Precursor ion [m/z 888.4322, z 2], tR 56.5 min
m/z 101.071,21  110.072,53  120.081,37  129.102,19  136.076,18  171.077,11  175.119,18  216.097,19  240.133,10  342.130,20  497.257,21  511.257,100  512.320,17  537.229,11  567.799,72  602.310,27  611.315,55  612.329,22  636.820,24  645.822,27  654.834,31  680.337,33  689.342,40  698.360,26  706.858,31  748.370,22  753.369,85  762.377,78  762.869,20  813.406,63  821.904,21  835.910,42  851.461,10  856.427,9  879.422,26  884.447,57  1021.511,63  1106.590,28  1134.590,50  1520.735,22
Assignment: RLLEGEDAHLSSSQFS
Conf.: 99%
Also possible: n/a
Theoretical neutral mass: 1774.8486 Da; Error: +0.7 ppm; Explained intensity: 74%; Taxon: Homo sapiens; Observed mass: 1774.850 Da; Peptide ends: one end was not made by the enzyme
Peaks accounted for:
101.071,immonium Q
110.072,immonium H
120.081,immonium F
216.097,internal SQ
511.257,b9++
512.320,b4+
537.229,y5-H2O+
567.799,b10++
602.310,b11-H2O++
611.315,b11++
645.822,b12-H2O++
654.834,b12++
689.342,b13-H2O++
753.369,b14-H2O++
762.377,b14++
813.406,b7+
835.910,b15++
879.422,precursor-H2O++
884.447,b8+
1021.511,b9+
1106.590,a10+
1134.590,b10+

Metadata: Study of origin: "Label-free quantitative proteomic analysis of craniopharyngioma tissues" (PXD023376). The analysed material came from Homo sapiens. The sample: material: tumor tissue; clinical group: papillary craniopharyngioma. Protease used: trypsin. The spectra come from Q Exactive Plus, and fragmentation was by HCD.